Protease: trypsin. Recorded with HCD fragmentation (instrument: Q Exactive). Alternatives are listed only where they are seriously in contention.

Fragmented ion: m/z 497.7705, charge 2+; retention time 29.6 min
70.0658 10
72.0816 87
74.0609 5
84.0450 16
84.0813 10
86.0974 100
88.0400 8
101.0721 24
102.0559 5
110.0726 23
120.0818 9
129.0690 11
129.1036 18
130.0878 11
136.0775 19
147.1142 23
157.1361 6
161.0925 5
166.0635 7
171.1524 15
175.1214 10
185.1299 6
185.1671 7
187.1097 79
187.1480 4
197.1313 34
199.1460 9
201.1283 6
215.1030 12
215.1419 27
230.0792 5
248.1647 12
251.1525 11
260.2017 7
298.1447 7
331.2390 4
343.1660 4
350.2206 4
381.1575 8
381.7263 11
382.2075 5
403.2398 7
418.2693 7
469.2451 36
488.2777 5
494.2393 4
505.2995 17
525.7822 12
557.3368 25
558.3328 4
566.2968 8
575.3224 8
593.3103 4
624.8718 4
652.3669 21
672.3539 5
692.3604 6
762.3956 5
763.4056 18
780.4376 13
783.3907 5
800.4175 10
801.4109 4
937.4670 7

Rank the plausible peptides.
DVQFSGLTK (very high, 99%)

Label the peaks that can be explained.
72.0816 V immonium
74.0609 T immonium
84.0450 Q-NH3 immonium
84.0813 K-NH3 immonium
86.0974 L/I immonium
88.0400 a1
101.0721 Q immonium
120.0818 F immonium
129.1036 y1-H2O
130.0878 y1-NH3
147.1142 y1
187.1097 a2
197.1313 internal-LT-H2O
201.1283 y4-NH3(2+)
215.1030 b2
215.1419 internal-LT
248.1647 y2
343.1660 b3
382.2075 y7-NH3(2+)
418.2693 y4
488.2777 y5-NH3
505.2995 y5
652.3669 y6
763.4056 y7-NH3
780.4376 y7

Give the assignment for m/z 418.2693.
m/z 418.2693 is identified as y4, representing the last 4 residues (GLTK), charge 1+.

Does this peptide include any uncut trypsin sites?
None present.

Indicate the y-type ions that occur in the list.
y1, y2, y4, y5, y6 and y7.

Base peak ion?
The peak at m/z 86.0974 comes from L/I immonium, that is, the immonium ion of leucine or isoleucine.